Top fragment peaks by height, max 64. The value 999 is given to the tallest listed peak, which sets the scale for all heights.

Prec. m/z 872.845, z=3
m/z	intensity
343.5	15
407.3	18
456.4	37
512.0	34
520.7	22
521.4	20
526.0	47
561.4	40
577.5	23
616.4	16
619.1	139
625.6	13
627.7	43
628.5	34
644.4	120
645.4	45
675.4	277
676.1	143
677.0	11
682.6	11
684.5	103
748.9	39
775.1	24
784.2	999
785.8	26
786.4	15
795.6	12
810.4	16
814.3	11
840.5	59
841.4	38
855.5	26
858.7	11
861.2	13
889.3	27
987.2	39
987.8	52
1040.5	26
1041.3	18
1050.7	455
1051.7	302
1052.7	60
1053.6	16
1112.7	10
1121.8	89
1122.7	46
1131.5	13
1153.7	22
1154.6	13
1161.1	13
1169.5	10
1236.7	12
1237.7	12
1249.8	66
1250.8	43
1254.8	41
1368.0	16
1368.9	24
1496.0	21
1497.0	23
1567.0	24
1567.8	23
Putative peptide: (tmt)-LLPGAETELTIQAPLPVPLTASR, 99%
PTMs: a TMT 6/10/11-plex tag on the N-terminus
Formula: C116[13C]4H203N28[15N]O35
Theoretical neutral mass: 2615.5101 Da
Share of listed intensity explained: 80%
Bond coverage: 9 of 22
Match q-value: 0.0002
Source protein: Uncharacterized protein (PAPYR_5586, A0ABQ8UK74)
Residues: 26-48
Residues the ladder does not order: L1-L2, P3-E8, P14-L15, P16-V17, P18-R23
Ions assigned: 456.4 -> b2 | 526.0 -> y10^2+ | 561.4 -> y11^2+ | 619.1 -> b10-H2O^2+ | 644.4 -> y6 | 645.4 -> y6 isotope | 675.4 -> b11-H2O^2+ | 684.5 -> b11^2+ | 775.1 -> b13-H2O^2+ | 784.2 -> b13^2+ | 840.5 -> y8 | 841.4 -> y8 isotope | 889.3 -> b15^2+ | 987.2 -> b17^2+ | 1040.5 -> b8 | 1041.3 -> b8 isotope | 1050.7 -> y10 | 1051.7 -> y10 isotope | 1121.8 -> y11 | 1122.7 -> y11 isotope | 1153.7 -> b9 | 1154.6 -> b9 isotope | 1249.8 -> y12 | 1250.8 -> y12 isotope | 1254.8 -> b10 | 1496.0 -> b12 | 1497.0 -> b12 isotope | 1567.0 -> b13 | 1567.8 -> b13 isotope

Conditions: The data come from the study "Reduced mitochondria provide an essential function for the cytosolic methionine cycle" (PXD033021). The specimen is from Paratrimastix pyriformis. Recorded for this sample: material: cells; tmt channels: differential centrifugation subcellular fractions (LOPIT). Protein digestion was performed with trypsin. Spectra were recorded on Orbitrap Fusion using CID fragmentation. Fragment tolerance: 0.5 m/z.